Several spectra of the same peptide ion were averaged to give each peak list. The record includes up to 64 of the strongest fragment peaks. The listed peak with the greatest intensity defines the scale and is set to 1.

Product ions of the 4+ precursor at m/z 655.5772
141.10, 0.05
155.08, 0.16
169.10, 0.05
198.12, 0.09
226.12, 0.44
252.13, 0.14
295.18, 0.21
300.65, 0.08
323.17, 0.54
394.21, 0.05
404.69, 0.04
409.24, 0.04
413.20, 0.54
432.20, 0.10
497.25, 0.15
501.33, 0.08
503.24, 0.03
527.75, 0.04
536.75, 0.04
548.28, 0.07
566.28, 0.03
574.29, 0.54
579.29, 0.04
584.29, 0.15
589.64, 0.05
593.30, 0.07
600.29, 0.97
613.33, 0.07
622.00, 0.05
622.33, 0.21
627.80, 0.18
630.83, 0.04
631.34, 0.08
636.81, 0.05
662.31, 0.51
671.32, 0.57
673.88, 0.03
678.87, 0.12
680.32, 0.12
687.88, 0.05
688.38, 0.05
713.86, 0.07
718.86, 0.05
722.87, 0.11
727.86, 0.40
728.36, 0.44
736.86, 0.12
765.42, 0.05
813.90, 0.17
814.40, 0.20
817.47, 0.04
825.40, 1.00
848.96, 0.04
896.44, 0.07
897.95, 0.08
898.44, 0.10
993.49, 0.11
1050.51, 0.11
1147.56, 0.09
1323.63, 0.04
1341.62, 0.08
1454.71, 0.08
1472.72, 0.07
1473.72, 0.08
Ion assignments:
int PA-CO	141.10
int PG	155.08
int PA	169.10
int PQ-CO	198.12
int PQ	226.12
int PGP	252.13
y5++	300.65
int PQP	323.17
int PAPQ	394.21
y7-NH3++	404.69
y7++	413.20
y3	432.20
y9++	497.25
b3	501.33
y4	503.24
b8-H2O++	527.75
b8++	536.75
int PGPAPQ	548.28
y11++	574.29
b9-H2O++	584.29
b9++	593.30
y5	600.29
b10-H2O++	627.80
y12++	630.83
b10++	636.81
b11-H2O++	671.32
b11++	680.32
b12-H2O++	727.86
b12-H2O++ isotope	728.36
b12++	736.86
b14++	813.90
b14++ isotope	814.40
y7	825.40
y8	896.44
b16++	897.95
b16++ isotope	898.44
y9	993.49
y10	1050.51
y11	1147.56
b11-H2O	1341.62
b12-H2O	1454.71
b12	1472.72
b12 isotope	1473.72
Best match: [+144.1021]-LSRPSY[+79.9663]GSISSLPGPAPQPAPC[+57.0215]R
Estimated probability: 55%
Also possible: [+144.1021]-LSRPS[+79.9663]YGSISSLPGPAPQPAPC[+57.0215]R, probability 25%; [+144.1021]-LSRPSYGS[+79.9663]ISSLPGPAPQPAPC[+57.0215]R, probability 15%
Protein match: Natural resistance-associated macrophage protein 1 (Slc11a1, P41251); Position in protein: 10-32

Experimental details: Organism: Mus musculus. Fragmentation type: HCD.